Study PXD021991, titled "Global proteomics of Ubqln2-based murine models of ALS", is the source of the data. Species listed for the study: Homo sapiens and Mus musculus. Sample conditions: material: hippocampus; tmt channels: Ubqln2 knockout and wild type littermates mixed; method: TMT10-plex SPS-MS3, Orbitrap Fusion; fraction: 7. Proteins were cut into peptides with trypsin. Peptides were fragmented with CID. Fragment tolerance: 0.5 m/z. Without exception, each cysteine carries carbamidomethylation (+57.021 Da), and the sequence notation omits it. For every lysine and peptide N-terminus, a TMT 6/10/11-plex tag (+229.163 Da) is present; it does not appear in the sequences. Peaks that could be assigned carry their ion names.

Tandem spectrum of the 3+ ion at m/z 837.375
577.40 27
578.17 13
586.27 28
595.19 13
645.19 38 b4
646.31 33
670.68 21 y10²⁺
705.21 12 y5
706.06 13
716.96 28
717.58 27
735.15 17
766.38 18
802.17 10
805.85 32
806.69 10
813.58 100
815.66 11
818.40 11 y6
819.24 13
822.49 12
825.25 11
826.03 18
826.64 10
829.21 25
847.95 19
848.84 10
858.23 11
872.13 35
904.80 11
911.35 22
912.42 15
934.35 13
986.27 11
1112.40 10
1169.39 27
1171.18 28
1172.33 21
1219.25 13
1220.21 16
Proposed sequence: ESAQPENWSCNCIQCELR
Probability: 0.90
Formula: C99[13C]4H161N30[15N]O36S3
Matched intensity: 10%
Taxon: Mus musculus
Stretches of unproven order: E1-Q4, P5-W8, S9-C12, Q14-R18